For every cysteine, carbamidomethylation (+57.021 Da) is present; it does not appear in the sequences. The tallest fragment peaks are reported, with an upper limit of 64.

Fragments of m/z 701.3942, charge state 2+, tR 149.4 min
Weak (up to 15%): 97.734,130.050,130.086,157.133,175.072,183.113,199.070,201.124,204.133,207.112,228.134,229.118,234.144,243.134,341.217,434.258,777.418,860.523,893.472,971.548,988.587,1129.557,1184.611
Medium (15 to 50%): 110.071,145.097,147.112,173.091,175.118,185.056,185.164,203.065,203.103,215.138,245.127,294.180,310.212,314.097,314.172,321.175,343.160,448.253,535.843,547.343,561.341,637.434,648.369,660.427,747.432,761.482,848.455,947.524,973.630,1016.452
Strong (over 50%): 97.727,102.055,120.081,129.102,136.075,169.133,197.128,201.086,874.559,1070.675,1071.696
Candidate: DSEPVLTLLLSSK
Probability: 99%
Theoretical neutral mass: 1400.7763 Da
Precursor mass error: -1.7 ppm
Bond coverage: 10 of 12
From protein: Semaphorin-4D (Sema4d, O09126)
Location: 469-481
Species: Mus musculus
Marked peaks: 874.559 y(8); 1070.675 y(10); 102.055 imm E; 129.102 y(1)-H2O; 535.843 y(10) 2+; 314.097 b(3)-H2O; 147.112 y(1); 185.056 b(2)-H2O; 203.065 b(2); 547.343 y(5); 660.427 y(6); 321.175 y(3); 310.212 int. PVL; 973.630 y(9); 175.072 a(2); 434.258 y(4); 130.086 y(1)-NH3; 234.144 y(2)

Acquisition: The sample was sourced from Mus musculus. Experimental condition: material: whole brain; genotype: microglia-specific Grb2 knockout (Cx3cr1-Cre Grb2 fl/fl); health: hydrocephalus. The digesting enzyme was trypsin. Recorded with HCD fragmentation (instrument: Q Exactive Plus).